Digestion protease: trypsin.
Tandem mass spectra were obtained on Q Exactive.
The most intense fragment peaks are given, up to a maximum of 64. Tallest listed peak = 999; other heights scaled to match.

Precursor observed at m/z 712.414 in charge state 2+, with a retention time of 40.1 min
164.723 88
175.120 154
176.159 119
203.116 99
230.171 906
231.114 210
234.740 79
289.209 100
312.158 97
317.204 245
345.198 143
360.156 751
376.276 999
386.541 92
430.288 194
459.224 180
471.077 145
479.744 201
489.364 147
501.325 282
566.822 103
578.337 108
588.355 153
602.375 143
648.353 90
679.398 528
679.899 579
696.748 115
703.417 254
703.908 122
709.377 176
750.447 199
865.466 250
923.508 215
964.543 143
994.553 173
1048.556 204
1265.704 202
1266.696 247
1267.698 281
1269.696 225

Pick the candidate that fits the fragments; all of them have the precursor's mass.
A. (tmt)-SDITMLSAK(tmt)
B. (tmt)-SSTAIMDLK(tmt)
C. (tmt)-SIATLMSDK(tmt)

It is C, (tmt)-SIATLMSDK(tmt). In terms of matched b and y ions, the counts are 3 for A, 4 for B and 10 for C.

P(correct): 0.99
Identified fragments:
  376.276 y1
  578.337 y3
  709.377 y4
  923.508 y6
  994.553 y7
  317.204 b1
  430.288 b2
  501.325 b3
  602.375 b4
  1048.556 b8
  289.209 a1
  703.417 precursor-H2O^2+
  703.908 precursor-NH3^2+
  230.171 cleaved tag